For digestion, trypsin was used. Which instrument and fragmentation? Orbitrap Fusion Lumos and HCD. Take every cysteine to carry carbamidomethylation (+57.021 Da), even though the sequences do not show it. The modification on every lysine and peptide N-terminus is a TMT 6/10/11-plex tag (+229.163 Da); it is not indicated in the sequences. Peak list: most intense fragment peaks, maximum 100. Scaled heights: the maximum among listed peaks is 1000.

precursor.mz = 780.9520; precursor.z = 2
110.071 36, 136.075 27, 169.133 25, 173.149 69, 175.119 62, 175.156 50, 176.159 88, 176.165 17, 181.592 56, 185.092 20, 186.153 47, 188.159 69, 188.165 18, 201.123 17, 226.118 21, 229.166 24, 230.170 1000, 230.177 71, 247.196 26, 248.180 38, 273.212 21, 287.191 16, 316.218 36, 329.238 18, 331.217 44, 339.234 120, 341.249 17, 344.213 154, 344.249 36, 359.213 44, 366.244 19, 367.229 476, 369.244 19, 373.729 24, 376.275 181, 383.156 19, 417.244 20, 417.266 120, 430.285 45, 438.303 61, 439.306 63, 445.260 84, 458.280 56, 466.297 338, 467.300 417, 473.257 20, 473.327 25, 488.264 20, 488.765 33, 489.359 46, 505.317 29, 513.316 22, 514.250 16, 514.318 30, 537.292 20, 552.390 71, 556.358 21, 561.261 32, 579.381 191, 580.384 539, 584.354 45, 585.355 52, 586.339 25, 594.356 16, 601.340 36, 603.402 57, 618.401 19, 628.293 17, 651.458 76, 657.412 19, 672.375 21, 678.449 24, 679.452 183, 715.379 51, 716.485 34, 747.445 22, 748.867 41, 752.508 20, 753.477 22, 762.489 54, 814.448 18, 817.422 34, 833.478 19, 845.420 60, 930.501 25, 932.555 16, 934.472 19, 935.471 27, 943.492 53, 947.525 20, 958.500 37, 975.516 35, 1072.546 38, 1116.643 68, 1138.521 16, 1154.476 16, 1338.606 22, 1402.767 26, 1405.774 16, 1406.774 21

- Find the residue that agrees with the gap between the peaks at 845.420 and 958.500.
  The peaks are 113.080 apart, matching leucine or isoleucine (L/I) with residue mass 113.084.

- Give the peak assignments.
  y1 at 376.28 | y2 at 489.36 | y3 at 603.40 | y4 at 716.49 | y6 at 932.56 | y8 at 1116.64 | b1 at 344.21 | b2 at 445.26 | b6 at 845.42 | b7 at 958.50 | b8 at 1072.55 | a1 at 316.22 | a2 at 417.27 | a3 at 514.32 | a6 at 817.42 | whole tag at 230.17

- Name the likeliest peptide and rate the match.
    NTPSSELNLK (99%)

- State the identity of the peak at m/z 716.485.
  The peak at m/z 716.485 comes from y4, that is, the last 4 residues (LNLK), charge 1+.

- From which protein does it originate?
  Zinc finger protein 638 (ZNF638, A0A8D0ZDJ2), residues 1681 to 1690.

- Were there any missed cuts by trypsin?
  No.

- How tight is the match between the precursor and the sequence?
  The calculated value is m/z 780.9535, and the resulting error is -1.9 ppm.